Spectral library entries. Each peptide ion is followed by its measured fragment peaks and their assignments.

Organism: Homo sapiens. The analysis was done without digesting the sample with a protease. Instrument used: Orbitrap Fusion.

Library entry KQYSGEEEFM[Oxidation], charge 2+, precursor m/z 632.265
166.054;1.00 y1
313.122;0.45 y2
951.408;0.37 b8
120.081;0.30 Imm-F
822.368;0.21 b7
757.429;0.20
249.124;0.20 y2-CH4SO
173.440;0.16
129.102;0.16
693.322;0.14 b6
1098.477;0.10 b9
933.398;0.09 b8-H2O
420.226;0.09 b3
149.027;0.07
804.358;0.07 b7-H2O
239.151;0.07 b2-H2O
259.093;0.06 int. EE
1080.469;0.06 b9-H2O
756.429;0.06
102.055;0.06 Imm-E
934.386;0.06 b8-NH3
923.419;0.05 a8
424.156;0.05 y3-H2O
240.135;0.05 b2-NH3
247.145;0.05
257.161;0.05 b2
292.130;0.05 int. QY
187.072;0.04 int. GE
136.076;0.04 Imm-Y
548.202;0.04
241.083;0.04 int. EE-H2O
695.257;0.04
1052.471;0.03
437.168;0.03 int. YSGE
315.715;0.03
675.313;0.03 b6-H2O
420.301;0.03
222.124;0.03
564.283;0.03 b5
507.258;0.03 b4
Match probability: 0.99

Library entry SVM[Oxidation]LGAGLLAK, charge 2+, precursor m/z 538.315
629.400;1.00 y7
129.103;0.84 y1-H2O
159.113;0.82 a2
742.484;0.60 y8
173.443;0.49
120.081;0.43
825.521;0.37 y9-CH4SO
889.519;0.36 y9
187.108;0.30 b2
413.264;0.26 y9-CH4SO 2+
334.144;0.25 b3
132.102;0.23
110.071;0.23
136.076;0.22
233.132;0.22
218.150;0.20 y2
200.140;0.19 y2-H2O
147.113;0.18 y1
217.082;0.17
597.116;0.17
214.087;0.17
847.448;0.16
276.135;0.16
299.171;0.16 int. LGAG
331.234;0.14 y3
165.102;0.14
417.036;0.11
752.464;0.11
183.113;0.11
376.738;0.10
445.265;0.10 y9 2+
422.903;0.10
243.135;0.10
601.111;0.10
882.348;0.09
102.055;0.09
882.439;0.09
422.865;0.09
384.262;0.09
587.306;0.09
Match probability: 0.99

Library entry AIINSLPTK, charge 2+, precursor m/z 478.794
345.214;1.00 y3
157.134;0.68 a2
772.457;0.53 y7
659.373;0.47 y6
185.129;0.21 b2
129.102;0.20 y1-H2O
315.167;0.20 int. INS
173.443;0.19
110.071;0.18
297.156;0.17 int. INS-H2O
147.113;0.16 y1
248.161;0.15 y2
545.331;0.14 y5
755.371;0.13
642.346;0.11 y6-NH3
145.061;0.11
173.129;0.11
159.113;0.11
117.066;0.11
467.225;0.11
237.135;0.10
327.203;0.10 y3-H2O
244.166;0.09
543.316;0.09
183.113;0.09
251.150;0.09
786.445;0.09
228.134;0.09 int. IN
483.256;0.08
171.113;0.08 int. PT-CO
458.298;0.08 y4
229.119;0.07
199.108;0.07 int. PT
380.193;0.07
209.140;0.06
130.086;0.06 y1-NH3
217.082;0.06
715.411;0.06
189.087;0.05
524.248;0.05
Match probability: 0.99

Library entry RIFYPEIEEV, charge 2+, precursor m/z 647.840
806.421;1.00 b6
1048.549;0.41 b8
1020.554;0.32 a8
919.504;0.27 b7
580.325;0.26 b4
778.426;0.19 a6
229.119;0.16 y2-H2O
891.511;0.13 a7
1177.587;0.11 b9
552.330;0.10 a4
1149.596;0.08 a9
118.086;0.07 y1
183.113;0.06
102.053;0.06
259.093;0.05 int. EE
243.134;0.04 int. EI
227.104;0.04 int. PE
789.395;0.04 b6-NH3
241.082;0.04 int. EE-H2O
417.261;0.03 b3
620.350;0.03
679.365;0.02
469.231;0.02 int. PEIE
389.266;0.02 a3
231.097;0.02 int. EE-CO
339.192;0.01 b5 2+
598.272;0.01 int. PEIEE
1031.522;0.01 b8-NH3
874.450;0.01
873.499;0.01
173.438;0.01
Match probability: 0.99